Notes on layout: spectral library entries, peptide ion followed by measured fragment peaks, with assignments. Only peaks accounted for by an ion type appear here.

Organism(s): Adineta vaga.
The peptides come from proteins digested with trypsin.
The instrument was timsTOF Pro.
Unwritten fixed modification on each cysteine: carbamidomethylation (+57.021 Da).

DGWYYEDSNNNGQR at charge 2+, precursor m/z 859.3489
(331.140 7) = a3
(341.122 16) = b3-H2O
(359.136 100) = b3
(360.197 18) = y3
(474.245 12) = y4
(494.202 6) = a4
(517.221 6) = y9 2+
(522.202 40) = b4
(571.203 7) = internal YYED
(588.287 23) = y5
(598.752 8) = y10 2+
(657.268 14) = a5
(680.281 31) = y11 2+
(685.264 13) = b5
(702.328 23) = y6
(772.326 5) = y7-NH3
(773.317 9) = y12 2+
(786.310 10) = a6
(789.360 55) = y7
(814.310 14) = b6
(850.351 4) = p-H2O 2+
(850.844 9) = p-NH3 2+
(887.355 18) = y8-NH3
(904.388 90) = y8
(929.343 7) = b7
(1033.430 71) = y9
(1179.479 10) = y10-NH3
(1196.495 92) = y10
(1359.555 23) = y11
Estimated confidence: 99%

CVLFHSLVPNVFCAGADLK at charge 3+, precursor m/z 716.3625
(232.112 5) = a2
(260.105 5) = b2
(311.173 14) = internal VPN
(375.225 4) = y3
(410.242 4) = internal VPNV
(429.227 10) = b7 2+
(441.212 15) = y8 2+
(458.241 3) = internal PNVF
(478.760 6) = b8 2+
(503.284 8) = y5
(574.323 28) = y6
(584.305 11) = b10 2+
(587.780 10) = y11-NH3 2+
(596.297 65) = y11 2+
(618.268 4) = internal PNVFC
(633.842 9) = b11 2+
(657.320 5) = b5
(689.305 4) = internal PNVFCA
(734.352 49) = y7
(744.347 9) = b6
(839.429 8) = b7-H2O
(857.434 26) = b7
(881.419 68) = y8
(956.502 100) = b8
(980.493 11) = y9
(1094.529 8) = y10
(1167.596 6) = b10
(1191.583 17) = y11
(1266.670 4) = b11
Estimated confidence: 99%

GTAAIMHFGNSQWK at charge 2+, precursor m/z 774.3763
(256.168 7) = internal AAI
(283.139 10) = b4-H2O
(301.150 37) = b4
(333.193 32) = y2
(386.240 18) = a5
(396.225 16) = b5-H2O
(406.172 9) = internal FGNS
(414.236 22) = b5
(444.228 9) = y3-NH3
(461.250 9) = y3
(502.247 9) = y8 2+
(502.745 10) = y8 2+ iso1
(517.284 7) = a6
(527.270 22) = b6-H2O
(545.276 12) = b6
(548.283 22) = y4
(567.764 47) = y9 2+
(599.274 6) = b12-H2O 2+
(624.303 32) = y10 2+
(654.335 22) = a7
(659.829 19) = y11 2+
(662.331 6) = y5
(682.333 68) = b7
(686.331 7) = y12-H2O 2+
(695.340 15) = y12 2+
(695.843 25) = y12 2+ iso1
(701.313 7) = b13 2+
(719.348 89) = y6
(765.369 17) = p-H2O 2+
(765.868 48) = p-NH3 2+
(801.408 15) = a8
(829.392 31) = b8
(866.415 100) = y7
(886.426 16) = b9
(986.443 17) = y8-NH3
(1003.471 98) = y8
(1069.492 10) = b11-H2O
(1087.488 10) = b11
(1117.495 18) = y9-NH3
(1134.513 61) = y9
(1197.552 10) = b12-H2O
(1215.551 41) = b12
(1247.600 14) = y10
(1248.604 16) = y10 iso1
Estimated confidence: 99%